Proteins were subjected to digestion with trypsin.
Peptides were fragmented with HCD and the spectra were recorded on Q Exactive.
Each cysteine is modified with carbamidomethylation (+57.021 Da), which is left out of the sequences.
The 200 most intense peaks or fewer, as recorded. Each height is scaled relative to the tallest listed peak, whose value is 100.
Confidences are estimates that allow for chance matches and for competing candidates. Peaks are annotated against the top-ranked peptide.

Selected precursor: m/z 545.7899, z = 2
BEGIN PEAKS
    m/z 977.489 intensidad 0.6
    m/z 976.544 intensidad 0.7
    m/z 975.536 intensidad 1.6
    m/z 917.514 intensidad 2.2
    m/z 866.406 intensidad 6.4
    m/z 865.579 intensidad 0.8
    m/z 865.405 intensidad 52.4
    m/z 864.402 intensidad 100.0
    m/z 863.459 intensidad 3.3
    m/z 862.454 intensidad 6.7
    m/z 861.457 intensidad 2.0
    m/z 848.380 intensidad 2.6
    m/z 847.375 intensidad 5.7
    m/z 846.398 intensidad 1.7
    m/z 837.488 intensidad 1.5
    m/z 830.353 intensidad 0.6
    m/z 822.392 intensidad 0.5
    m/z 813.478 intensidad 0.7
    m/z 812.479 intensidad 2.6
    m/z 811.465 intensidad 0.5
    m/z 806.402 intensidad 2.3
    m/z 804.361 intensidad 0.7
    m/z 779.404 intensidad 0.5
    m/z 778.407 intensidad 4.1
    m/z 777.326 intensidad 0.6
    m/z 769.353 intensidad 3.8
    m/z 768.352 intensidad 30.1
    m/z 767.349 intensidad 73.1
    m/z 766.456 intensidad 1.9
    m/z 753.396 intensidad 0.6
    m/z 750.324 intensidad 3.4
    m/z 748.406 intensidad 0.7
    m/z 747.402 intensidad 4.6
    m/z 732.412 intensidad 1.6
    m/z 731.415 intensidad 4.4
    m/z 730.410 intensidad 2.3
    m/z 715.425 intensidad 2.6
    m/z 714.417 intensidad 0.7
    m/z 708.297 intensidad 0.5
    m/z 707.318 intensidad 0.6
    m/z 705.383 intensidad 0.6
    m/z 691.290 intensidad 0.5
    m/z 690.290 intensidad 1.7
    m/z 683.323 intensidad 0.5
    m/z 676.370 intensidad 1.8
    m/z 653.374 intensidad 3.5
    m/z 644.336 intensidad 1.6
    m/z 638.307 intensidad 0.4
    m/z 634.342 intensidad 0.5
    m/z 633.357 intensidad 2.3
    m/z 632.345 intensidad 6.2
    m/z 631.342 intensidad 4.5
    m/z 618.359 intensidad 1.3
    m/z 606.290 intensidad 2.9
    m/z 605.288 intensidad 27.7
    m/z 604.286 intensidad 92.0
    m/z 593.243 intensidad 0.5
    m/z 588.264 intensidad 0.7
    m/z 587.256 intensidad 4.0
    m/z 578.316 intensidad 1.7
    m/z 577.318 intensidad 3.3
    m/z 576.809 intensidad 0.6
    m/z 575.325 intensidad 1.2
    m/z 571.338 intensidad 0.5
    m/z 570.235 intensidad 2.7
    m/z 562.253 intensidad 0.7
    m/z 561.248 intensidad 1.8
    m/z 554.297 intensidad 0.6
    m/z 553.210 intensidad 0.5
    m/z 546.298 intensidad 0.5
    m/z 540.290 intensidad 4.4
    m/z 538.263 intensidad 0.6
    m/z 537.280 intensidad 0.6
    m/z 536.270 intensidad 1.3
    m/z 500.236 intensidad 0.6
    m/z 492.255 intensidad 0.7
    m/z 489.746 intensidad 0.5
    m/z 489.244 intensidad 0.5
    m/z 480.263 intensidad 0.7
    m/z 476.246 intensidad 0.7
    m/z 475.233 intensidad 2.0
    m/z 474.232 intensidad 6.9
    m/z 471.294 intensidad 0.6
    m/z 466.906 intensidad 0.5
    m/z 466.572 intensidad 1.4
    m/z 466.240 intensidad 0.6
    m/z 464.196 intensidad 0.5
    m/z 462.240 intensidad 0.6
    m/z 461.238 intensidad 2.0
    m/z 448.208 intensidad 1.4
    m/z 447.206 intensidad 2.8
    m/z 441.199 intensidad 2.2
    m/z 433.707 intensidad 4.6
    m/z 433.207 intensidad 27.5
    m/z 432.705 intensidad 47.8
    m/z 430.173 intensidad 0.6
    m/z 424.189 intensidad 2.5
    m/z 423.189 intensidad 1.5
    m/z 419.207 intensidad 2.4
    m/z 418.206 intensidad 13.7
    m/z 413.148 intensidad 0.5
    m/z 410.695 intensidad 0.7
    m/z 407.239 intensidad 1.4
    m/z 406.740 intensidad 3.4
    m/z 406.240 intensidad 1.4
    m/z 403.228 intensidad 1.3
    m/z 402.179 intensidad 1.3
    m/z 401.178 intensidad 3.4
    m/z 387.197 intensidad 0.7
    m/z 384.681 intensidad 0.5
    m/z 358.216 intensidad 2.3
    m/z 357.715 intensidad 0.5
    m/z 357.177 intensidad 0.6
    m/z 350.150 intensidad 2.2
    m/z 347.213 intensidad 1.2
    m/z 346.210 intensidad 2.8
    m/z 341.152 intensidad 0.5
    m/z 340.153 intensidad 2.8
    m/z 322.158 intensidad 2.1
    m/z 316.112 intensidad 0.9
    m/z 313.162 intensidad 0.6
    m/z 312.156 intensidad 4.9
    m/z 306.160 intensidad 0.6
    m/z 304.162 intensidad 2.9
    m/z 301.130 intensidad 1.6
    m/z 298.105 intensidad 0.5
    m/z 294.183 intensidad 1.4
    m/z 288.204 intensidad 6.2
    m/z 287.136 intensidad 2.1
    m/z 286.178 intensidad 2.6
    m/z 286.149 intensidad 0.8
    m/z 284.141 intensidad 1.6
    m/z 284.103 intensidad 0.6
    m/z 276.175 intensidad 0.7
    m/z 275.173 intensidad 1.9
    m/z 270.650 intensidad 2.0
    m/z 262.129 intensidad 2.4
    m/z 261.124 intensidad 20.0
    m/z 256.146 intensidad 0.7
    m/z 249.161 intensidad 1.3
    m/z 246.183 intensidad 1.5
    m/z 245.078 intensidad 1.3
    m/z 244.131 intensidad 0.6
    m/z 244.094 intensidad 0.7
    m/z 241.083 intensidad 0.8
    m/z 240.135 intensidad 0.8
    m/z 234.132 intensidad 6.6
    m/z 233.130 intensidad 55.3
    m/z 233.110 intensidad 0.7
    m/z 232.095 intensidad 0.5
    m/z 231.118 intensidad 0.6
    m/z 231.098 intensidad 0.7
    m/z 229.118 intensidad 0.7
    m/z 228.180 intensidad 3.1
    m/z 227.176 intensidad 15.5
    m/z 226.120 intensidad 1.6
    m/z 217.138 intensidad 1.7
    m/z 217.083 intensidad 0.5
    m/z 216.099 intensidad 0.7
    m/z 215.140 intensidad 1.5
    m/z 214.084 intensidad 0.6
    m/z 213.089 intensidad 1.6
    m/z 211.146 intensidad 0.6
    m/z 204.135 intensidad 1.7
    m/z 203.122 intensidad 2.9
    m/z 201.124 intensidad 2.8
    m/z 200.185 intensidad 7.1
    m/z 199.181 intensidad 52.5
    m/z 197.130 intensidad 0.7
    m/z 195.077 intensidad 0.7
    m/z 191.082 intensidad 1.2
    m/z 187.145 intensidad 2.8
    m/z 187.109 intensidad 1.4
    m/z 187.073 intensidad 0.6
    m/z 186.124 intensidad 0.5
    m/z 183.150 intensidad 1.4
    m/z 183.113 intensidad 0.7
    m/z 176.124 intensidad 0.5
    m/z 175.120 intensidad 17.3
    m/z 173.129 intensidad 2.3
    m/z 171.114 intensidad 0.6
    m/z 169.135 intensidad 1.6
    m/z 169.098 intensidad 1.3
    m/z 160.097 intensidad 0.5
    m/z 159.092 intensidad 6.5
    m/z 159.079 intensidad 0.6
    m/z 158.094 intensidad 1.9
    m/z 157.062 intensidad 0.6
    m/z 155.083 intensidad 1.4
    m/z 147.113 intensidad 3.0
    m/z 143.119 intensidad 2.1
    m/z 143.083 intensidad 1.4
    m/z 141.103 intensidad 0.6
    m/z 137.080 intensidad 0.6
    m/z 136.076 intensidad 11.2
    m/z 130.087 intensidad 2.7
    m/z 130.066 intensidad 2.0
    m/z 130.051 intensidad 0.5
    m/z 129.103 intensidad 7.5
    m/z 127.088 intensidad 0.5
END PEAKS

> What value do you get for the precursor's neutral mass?
The calculation (m/z − 1.00728) × 2 returns 1089.565 Da.

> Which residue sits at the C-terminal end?
Arginine, i.e. R.

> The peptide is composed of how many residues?
Its length is 8 residues.

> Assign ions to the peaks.
Y immonium: 136.076
Y immonium isotope: 137.080
y1-NH3: 158.094
W immonium: 159.092
W immonium isotope: 160.097
y1: 175.120
y1 isotope: 176.124
LP-CO internal: 183.150
a2: 199.181
a2 isotope: 200.185
LP internal: 211.146
NE-CO internal: 216.099
b2: 227.176
b2 isotope: 228.180
PY-CO internal: 233.130
PY-CO internal isotope: 234.132
NE internal: 244.094
PY internal: 261.124
PY internal isotope: 262.129
y2-H2O: 286.149
y2-NH3: 287.136
WN internal: 301.130
y2: 304.162
YW-CO internal: 322.158
YW internal: 350.150
y3-NH3: 401.178
y3-NH3 isotope: 402.179
y3: 418.206
y3 isotope: 419.207
y6-NH3 2+: 424.189
WNE internal: 430.173
y6 2+: 432.705
y6 2+ isotope: 433.207
y6 2+ 2nd isotope: 433.707
PYW internal: 447.206
PYW internal isotope: 448.208
YWN internal: 464.196
y7 2+: 489.244
y7 2+ isotope: 489.746
precursor-NH3 2+: 537.280
PYWN internal: 561.248
PYWN internal isotope: 562.253
y4-NH3: 587.256
y4-NH3 isotope: 588.264
y4: 604.286
y4 isotope: 605.288
y4 2nd isotope: 606.290
PYWNE internal: 690.290
PYWNE internal isotope: 691.290
y5-NH3: 750.324
y5: 767.349
y5 isotope: 768.352
y5 2nd isotope: 769.353
y6-H2O: 846.398
y6-NH3: 847.375
y6-NH3 isotope: 848.380
y6: 864.402
y6 isotope: 865.405
y6 2nd isotope: 866.406
y7: 977.489

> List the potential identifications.
LLPYWNER
Match probability: 99%

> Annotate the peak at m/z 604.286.
The peak at m/z 604.286 is y4: the last 4 residues (WNER), charge 1+.